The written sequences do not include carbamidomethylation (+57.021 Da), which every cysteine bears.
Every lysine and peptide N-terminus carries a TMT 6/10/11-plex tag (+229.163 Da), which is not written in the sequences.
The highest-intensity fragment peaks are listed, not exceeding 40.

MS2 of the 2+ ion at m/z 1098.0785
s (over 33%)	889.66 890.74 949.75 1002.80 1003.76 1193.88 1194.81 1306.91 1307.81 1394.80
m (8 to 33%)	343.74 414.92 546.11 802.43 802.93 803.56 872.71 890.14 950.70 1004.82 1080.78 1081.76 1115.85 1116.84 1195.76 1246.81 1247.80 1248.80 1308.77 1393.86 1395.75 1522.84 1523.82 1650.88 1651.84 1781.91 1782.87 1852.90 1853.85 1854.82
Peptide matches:
- LAMQEFMILPVGAENFR (near certain)
Mods: only the fixed ones
Molecular formula: C97[13C]4H160N23[15N]O26S2
Precursor error: -2.6 ppm
Share of listed intensity explained: 69%
From protein: Alpha-enolase (ENO1, Q9XSJ4)
Position in protein: 163-179
Species: Bos taurus
Observed mass: 2194.142 Da
Ion assignments: 889.66 y8; 1306.91 b9; 1193.88 b8; 1307.81 b9 isotope; 1194.81 b8 isotope; 1002.80 y9; 949.75 b6; 1003.76 y9 isotope; 1394.80 y12 isotope; 1393.86 y12; 1115.85 y10; 1246.81 y11; 1247.80 y11 isotope; 950.70 b6 isotope; 1116.84 y10 isotope; 1080.78 b7; 1522.84 y13; 1081.76 b7 isotope; 872.71 y8-NH3; 1650.88 y14; 1781.91 y15

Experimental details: Organisms in this study: Homo sapiens and Bos taurus. The sample: material: eye lens; extract: tryptic peptides, high-pH reversed-phase fraction; fraction: 4. The proteins were cleaved with trypsin. Measured on Orbitrap Fusion Lumos (CID). Fragment masses are of low resolution, good to about 0.5 m/z.